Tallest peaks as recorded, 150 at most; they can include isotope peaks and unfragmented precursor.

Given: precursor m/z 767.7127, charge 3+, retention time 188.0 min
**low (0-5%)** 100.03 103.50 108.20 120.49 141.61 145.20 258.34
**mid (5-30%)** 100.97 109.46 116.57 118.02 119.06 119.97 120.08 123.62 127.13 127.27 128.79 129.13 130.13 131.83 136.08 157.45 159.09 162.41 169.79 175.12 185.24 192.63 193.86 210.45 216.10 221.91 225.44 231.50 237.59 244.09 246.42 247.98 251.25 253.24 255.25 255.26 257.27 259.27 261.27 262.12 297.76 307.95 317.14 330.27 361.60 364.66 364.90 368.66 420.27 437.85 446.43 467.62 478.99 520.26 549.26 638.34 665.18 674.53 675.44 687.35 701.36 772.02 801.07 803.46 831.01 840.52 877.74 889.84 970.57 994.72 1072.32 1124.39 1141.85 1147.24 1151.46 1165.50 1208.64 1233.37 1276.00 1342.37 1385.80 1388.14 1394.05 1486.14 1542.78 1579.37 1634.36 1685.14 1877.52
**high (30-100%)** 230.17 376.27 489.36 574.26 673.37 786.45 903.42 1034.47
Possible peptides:
1. [+229.1629]-DNDITDMMFNEAWIK[+229.1629] (0.99)
Modified residues: a TMT 6/10/11-plex tag on the N-terminus and a TMT 6/10/11-plex tag on K15
Formula: C96[13C]8H159N21[15N]2O31S2
Backbone bonds with an ion: 8 of 14
Stretches of unproven order: D1-D3, T5-D6, F9-A12
Peak assignments:
ion	m/z
y1+	376.27
y2+	489.36
y3+	675.44
b3+	574.26
b4+	687.35
b6+	903.42
b7+	1034.47
b8+	1165.50
Imm-F	120.08
Imm-W	159.09
cleaved tag	230.17
reporter	127.13
reporter	129.13
reporter	130.13

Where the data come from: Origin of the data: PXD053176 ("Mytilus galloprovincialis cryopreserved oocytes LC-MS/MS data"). In terms of species, the sample is from Mytilus galloprovincialis. Sample details: material: oocytes; multiplexed conditions: seawater control, DMSO 1.5 M, ethylene glycol 1.5 M, each cryoprotectant with flash freezing or monitored slow freezing; fraction: 5. The protease here was trypsin. Instrument | LTQ Orbitrap Elite.